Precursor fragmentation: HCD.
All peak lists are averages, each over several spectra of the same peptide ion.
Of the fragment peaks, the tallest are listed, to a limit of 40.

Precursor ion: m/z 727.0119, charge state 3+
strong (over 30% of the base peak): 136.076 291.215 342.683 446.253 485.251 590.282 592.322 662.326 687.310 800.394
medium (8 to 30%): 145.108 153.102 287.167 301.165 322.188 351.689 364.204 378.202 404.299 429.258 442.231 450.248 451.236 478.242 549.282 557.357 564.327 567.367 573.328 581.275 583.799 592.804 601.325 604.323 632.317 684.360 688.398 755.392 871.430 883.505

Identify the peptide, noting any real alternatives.
(+144.10)-AFTHTAQYDEAISDYFR
ID confidence: almost certain

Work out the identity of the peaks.
136.076 is Imm-Y | 145.108 is whole tag | 301.165 is b4²⁺ | 322.188 is y2 | 342.683 is b5-H2O²⁺ | 351.689 is b5²⁺ | 378.202 is b6-H2O²⁺ | 442.231 is b7-H2O²⁺ | 446.253 is b3-H2O | 451.236 is b7²⁺ | 485.251 is y3 | 573.328 is a4 | 581.275 is b9-H2O²⁺ | 590.282 is b9²⁺ | 601.325 is b4 | 684.360 is b5-H2O | 687.310 is y5 | 755.392 is b6-H2O | 800.394 is y6 | 871.430 is y7

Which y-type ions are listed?
y2, y3, y5, y6 and y7.